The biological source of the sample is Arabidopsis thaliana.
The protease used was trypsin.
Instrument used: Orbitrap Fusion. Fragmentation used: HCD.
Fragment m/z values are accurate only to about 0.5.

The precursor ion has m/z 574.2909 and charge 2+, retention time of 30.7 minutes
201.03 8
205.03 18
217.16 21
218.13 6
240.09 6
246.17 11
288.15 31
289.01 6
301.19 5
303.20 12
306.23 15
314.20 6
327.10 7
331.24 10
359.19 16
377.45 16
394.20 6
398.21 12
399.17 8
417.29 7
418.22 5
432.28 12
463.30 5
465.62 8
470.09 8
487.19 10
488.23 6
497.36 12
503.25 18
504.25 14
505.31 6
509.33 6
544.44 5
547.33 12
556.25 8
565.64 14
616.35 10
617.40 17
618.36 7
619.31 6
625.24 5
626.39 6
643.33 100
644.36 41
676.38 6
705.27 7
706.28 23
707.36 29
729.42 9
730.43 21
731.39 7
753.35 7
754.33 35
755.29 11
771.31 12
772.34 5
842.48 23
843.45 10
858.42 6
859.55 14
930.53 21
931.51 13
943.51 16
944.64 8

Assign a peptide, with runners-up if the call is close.
GFTAQPNGEVK (99%)

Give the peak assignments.
643.33 y6, 644.36 y6 isotope, 288.15 b3-H2O, 842.48 y8, 205.03 b2, 943.51 y9, 359.19 b4-H2O, 306.23 b3, 432.28 y4, 771.31 y7, 246.17 y2, 843.45 y8 isotope, 487.19 b5-H2O, 944.64 y9 isotope, 753.35 y7-H2O, 505.31 b5, 626.39 y6-NH3, 772.34 y7 isotope

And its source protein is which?
Monodehydroascorbate reductase 1, peroxisomal (MDAR1, Q9LFA3), residues 230 to 240 (shared; other genes: 1).